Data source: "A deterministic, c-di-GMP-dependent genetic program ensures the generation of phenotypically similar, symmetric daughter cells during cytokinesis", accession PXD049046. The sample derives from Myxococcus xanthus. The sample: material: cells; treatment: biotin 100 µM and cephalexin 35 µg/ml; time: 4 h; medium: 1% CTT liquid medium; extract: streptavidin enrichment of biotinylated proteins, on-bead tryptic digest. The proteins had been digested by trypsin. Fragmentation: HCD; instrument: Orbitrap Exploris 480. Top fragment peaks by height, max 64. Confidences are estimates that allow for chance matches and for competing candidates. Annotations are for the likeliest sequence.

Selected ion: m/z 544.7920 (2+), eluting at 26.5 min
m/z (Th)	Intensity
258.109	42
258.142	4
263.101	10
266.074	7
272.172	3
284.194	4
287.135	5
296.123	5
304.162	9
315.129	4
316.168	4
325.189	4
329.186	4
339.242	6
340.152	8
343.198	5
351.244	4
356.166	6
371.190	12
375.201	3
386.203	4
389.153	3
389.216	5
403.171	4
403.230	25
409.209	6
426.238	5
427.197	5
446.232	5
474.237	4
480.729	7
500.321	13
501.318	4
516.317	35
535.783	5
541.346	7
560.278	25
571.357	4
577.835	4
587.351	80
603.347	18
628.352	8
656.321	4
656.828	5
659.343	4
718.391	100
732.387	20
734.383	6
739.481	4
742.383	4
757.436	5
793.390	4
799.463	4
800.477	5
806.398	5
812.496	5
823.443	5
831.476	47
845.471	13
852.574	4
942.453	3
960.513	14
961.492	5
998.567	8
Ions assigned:
* 304.162 = y2
* 403.230 = y3
* 516.317 = y4
* 587.351 = y5
* 718.391 = y6
* 831.476 = y7
* 960.513 = y8
* 258.109 = b3
* 371.190 = b4
* 287.135 = y2-NH3
* 386.203 = y3-NH3
* 343.198 = a4
* 535.783 = parent-H2O++
* 316.168 = internal LMA
Candidates:
- GAELMALVER: 0.99
Modifications: none
Elemental formula: C46H81N13O15S
Calculated mass: 1087.5696 Da
Precursor error: -0.1 ppm
Protein: Response regulator (BHS09_28295, A0A4Y6BVX4)
Organism: Myxococcus xanthus
Precursor neutral mass: 1087.569 Da
Looks chimeric with: FDITGVAQDLAPQKK [z=3] - b2 263.101, y4 500.321, y5 571.357, y7 799.463, y9 998.567